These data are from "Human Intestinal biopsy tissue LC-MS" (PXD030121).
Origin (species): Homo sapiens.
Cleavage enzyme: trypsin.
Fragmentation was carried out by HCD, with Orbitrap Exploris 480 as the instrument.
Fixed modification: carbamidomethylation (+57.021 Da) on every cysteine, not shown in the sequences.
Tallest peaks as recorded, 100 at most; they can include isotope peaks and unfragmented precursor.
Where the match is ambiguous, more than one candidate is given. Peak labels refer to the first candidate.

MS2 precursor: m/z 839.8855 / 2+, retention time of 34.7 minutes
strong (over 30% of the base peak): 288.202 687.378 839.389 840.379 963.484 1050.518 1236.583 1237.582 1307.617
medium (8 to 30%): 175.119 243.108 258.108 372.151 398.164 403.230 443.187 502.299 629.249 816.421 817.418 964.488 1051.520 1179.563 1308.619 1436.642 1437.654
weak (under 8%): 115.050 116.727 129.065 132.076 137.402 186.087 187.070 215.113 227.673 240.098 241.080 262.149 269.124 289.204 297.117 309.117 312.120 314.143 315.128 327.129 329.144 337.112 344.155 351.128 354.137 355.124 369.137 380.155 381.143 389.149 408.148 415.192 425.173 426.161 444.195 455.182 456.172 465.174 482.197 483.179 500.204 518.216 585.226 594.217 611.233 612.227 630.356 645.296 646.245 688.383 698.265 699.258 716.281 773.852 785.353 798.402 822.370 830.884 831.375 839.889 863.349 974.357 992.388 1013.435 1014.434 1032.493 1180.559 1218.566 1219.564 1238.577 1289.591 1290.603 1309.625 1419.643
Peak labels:
175.119,y1 +R
288.202,y2 +L
403.230,y3 +D
502.299,y4 +V
630.356,y5 +Q
687.378,y6 +G
816.421,y7 +E
963.484,y8 +F
1050.518,y9 +S
1179.563,y10 +E
1236.583,y11 +G
1307.617,y12 +A
115.050,b2 +GG
243.108,b3 +Q
372.151,b4 +E
443.187,b5 +A
500.204,b6 +G
629.249,b7 +E
716.281,b8 +S
863.349,b9 +F
992.388,b10 +E
798.402,y7-H2O
1218.566,y11-H2O
1419.643,y13-NH3
773.852,y14-H2O²⁺
354.137,b4-H2O
355.124,b4-NH3
425.173,b5-H2O
426.161,b5-NH3
482.197,b6-H2O
483.179,b6-NH3
611.233,b7-H2O
612.227,b7-NH3
698.265,b8-H2O
699.258,b8-NH3
215.113,a3
344.155,a4
415.192,a5
830.884,parent-H2O²⁺
831.375,parent-NH3²⁺
839.889,parent²⁺
129.065,int AG
186.087,int GQ
187.070,int GE
240.098,int QE-H2O
258.108,int QE
297.117,int GQE-H2O
315.128,int GQE
329.144,int QEA
289.204,y2 isotope
688.383,y6 isotope
817.418,y7 isotope
964.488,y8 isotope
1051.520,y9 isotope
1180.559,y10 isotope
1219.564,y11-H2O isotope
1237.582,y11 isotope
1238.577,y11 2nd isotope
1308.619,y12 isotope
1309.625,y12 2nd isotope
Proposed peptide: GGQEAGESFEGQVDLR - 99%
Mods: none
Formula: C69H107N21O28
Calculated monoisotopic mass: 1677.7594 Da
Matched intensity: 74%
Backbone bonds with an ion: 14 of 15
Protein's organism: Homo sapiens
Precursor neutral mass: 1677.756 Da
Specificity: one end was not made by the enzyme
Order not shown by the fragments: none